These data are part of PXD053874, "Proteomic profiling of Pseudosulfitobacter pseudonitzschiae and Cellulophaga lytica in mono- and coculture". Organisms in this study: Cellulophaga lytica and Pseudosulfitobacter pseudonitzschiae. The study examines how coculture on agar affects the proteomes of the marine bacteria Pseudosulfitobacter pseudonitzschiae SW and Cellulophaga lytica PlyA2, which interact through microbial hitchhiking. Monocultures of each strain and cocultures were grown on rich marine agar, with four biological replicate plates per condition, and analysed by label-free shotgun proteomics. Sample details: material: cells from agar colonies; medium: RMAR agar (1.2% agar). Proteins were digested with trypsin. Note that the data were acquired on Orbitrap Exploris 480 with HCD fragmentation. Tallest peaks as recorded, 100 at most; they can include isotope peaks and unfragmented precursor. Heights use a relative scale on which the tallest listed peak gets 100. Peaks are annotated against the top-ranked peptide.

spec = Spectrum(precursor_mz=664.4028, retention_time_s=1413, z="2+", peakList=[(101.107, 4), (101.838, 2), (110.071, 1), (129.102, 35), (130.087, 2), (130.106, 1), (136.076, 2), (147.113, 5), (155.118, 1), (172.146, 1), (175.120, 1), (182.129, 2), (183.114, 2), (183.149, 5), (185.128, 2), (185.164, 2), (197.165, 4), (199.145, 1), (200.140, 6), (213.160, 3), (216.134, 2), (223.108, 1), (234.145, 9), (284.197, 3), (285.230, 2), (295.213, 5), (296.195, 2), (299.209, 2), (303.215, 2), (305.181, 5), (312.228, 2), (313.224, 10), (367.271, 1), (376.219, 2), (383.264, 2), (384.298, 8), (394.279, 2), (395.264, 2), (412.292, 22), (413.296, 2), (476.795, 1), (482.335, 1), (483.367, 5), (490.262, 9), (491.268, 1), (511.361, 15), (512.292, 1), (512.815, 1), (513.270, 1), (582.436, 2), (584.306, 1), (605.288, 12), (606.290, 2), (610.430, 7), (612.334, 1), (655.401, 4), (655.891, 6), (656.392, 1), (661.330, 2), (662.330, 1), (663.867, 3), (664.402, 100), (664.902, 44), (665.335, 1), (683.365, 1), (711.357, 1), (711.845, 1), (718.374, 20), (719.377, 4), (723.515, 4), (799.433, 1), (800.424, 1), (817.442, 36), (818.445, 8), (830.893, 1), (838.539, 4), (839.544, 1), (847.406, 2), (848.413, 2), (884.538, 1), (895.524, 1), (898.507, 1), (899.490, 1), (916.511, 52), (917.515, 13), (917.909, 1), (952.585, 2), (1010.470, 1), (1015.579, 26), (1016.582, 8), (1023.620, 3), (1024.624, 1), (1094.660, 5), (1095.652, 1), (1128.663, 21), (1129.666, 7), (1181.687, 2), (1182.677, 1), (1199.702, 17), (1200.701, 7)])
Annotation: 101.107 a1, 129.102 y1-H2O, 130.087 y1-NH3, 130.106 y1-H2O 13C, 147.113 y1, 172.146 a2, 182.129 b2-H2O, 183.114 b2-NH3, 185.128 internal AL, 185.164 internal LV-CO, 199.145 internal VV, 200.140 b2, 213.160 internal LV, 216.134 y2-H2O, 234.145 y2, 284.197 internal ALV, 285.230 a3, 295.213 b3-H2O, 296.195 b3-NH3, 305.181 y3, 312.228 internal LVV, 313.224 b3, 376.219 y4, 383.264 internal ALVV, 384.298 a4, 394.279 b4-H2O, 395.264 b4-NH3, 412.292 b4, 413.296 b4 13C, 476.795 b9++, 483.367 a5, 490.262 y5, 491.268 y5 13C, 511.361 b5, 582.436 a6, 605.288 y6, 606.290 y6 13C, 610.430 b6, 655.401 precursor-H2O++, 655.891 precursor-NH3++, 656.392 precursor-NH3++ 13C, 664.402 precursor++, 664.902 precursor++ 13C, 718.374 y7, 719.377 y7 13C, 723.515 b7, 799.433 y8-H2O, 817.442 y8, 818.445 y8 13C, 838.539 b8, 839.544 b8 13C, 898.507 y9-H2O, 899.490 y9-NH3, 916.511 y9, 917.515 y9 13C, 952.585 b9, 1015.579 y10, 1016.582 y10 13C, 1023.620 b10, 1024.624 b10 13C, 1094.660 b11, 1128.663 y11, 1129.666 y11 13C, 1181.687 b12, 1199.702 y12, 1200.701 y12 13C
Candidates:
1) KALVVVLDNAASK (confident)
Mods: none
Elemental formula: C59H106N16O18
Matched intensity: 92%
Backbone bonds with an ion: 12 of 12
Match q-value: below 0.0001
Protein match: 3-methyl-2-oxobutanoate dehydrogenase (2-methylpropanoyl-transferring) (Celly_2779, F0RB19)
Position in protein: 366-378